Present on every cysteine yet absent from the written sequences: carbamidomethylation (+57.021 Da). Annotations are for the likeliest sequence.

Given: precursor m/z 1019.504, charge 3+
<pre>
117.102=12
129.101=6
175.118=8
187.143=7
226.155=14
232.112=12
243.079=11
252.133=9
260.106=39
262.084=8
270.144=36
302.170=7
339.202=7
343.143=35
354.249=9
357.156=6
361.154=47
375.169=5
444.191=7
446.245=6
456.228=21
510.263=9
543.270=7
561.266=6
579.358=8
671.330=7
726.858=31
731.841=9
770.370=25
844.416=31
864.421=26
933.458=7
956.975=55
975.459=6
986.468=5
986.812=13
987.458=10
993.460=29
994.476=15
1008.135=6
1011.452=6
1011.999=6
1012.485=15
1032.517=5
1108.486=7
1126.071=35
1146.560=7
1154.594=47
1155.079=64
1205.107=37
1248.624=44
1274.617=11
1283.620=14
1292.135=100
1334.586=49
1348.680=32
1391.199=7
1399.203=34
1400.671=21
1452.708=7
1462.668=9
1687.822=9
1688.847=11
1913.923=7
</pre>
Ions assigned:
y1	175.118
y4	510.263
y7	864.421
y8	993.460
y9	1108.486
y11	1334.586
y12	1462.668
y12²⁺	731.841
y14	1687.822
y14²⁺	844.416
y16²⁺	956.975
y19²⁺	1126.071
y20²⁺	1154.594
y21²⁺	1205.107
y22²⁺	1248.624
y23²⁺	1292.135
y24²⁺	1348.680
y25²⁺	1399.203
b2	260.106
b3	361.154
b5	561.266
b19²⁺	1032.517
y8-H2O	975.459
y17-H2O²⁺	1011.999
y17-NH3²⁺	1012.485
y23-NH3²⁺	1283.620
b3-H2O	343.143
b4-H2O	456.228
a2	232.112
int PK	226.155
int CT	262.084
int TIS	302.170
int PLQ	339.202
int PKK	354.249
int CTI-H2O	357.156
int CTI	375.169
int PQPKK	579.358
Best match: VCTISSTGPLQPQPKKPEDEPQETAYR
Estimated confidence: high, 99%
Not ruled out: none
Chemical formula: C131H210N36O46S; Intensity explained: 70%; Bond coverage: 16 of 26

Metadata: Recorded for this sample: run type: standard. The peptide ions were fragmented by HCD. Material: synthetic peptides.